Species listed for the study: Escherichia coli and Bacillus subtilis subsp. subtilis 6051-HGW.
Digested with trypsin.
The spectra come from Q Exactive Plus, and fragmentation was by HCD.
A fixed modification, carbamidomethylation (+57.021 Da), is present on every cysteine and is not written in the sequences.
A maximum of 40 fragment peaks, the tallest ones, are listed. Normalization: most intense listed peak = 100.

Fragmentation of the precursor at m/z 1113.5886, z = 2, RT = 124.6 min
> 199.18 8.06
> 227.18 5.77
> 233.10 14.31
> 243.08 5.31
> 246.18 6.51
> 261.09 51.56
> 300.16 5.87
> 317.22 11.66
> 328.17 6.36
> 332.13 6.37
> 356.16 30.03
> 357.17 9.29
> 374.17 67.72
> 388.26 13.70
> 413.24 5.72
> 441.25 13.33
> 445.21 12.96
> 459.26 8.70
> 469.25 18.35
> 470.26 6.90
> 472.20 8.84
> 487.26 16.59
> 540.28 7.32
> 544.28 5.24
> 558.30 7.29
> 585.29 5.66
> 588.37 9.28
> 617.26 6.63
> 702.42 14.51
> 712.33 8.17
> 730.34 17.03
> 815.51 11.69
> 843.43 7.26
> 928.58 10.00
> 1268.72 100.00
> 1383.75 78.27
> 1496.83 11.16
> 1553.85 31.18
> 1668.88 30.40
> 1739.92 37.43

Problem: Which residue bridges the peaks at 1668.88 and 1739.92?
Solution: The gap amounts to 71.04; the matching residue is alanine (A) at residue mass 71.04.

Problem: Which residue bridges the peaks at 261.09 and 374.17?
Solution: The step is 113.08; leucine or isoleucine (L/I) has residue mass 113.08 and matches it.

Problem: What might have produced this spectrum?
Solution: EMLIADGIDPNELLNSLAAVK
Match probability: 99%
Lower-ranked matches: -

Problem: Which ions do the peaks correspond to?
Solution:
mz,ion
246.18,y2
317.22,y3
388.26,y4
588.37,y6
815.51,y8
928.58,y9
1268.72,y12
1383.75,y13
1496.83,y14
1553.85,y15
1668.88,y16
1739.92,y17
261.09,b2
374.17,b3
487.26,b4
558.30,b5
730.34,b7
843.43,b8
243.08,b2-H2O
356.16,b3-H2O
469.25,b4-H2O
540.28,b5-H2O
712.33,b7-H2O
233.10,a2
459.26,a4
199.18,internal LI-CO
227.18,internal LI
300.16,internal IAD
357.17,internal NEL
413.24,internal LIAD
470.26,internal NELL

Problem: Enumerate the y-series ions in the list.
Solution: y2, y3, y4, y6, y8, y9, y12, y13, y14, y15, y16 and y17.

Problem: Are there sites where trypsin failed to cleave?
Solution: Zero missed sites.

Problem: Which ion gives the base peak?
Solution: m/z 1268.72 = y12; the last 12 residues (PNELLNSLAAVK), charge 1+.

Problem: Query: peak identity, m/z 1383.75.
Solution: That's y13 at m/z 1383.75, in other words the last 13 residues (DPNELLNSLAAVK), charge 1+.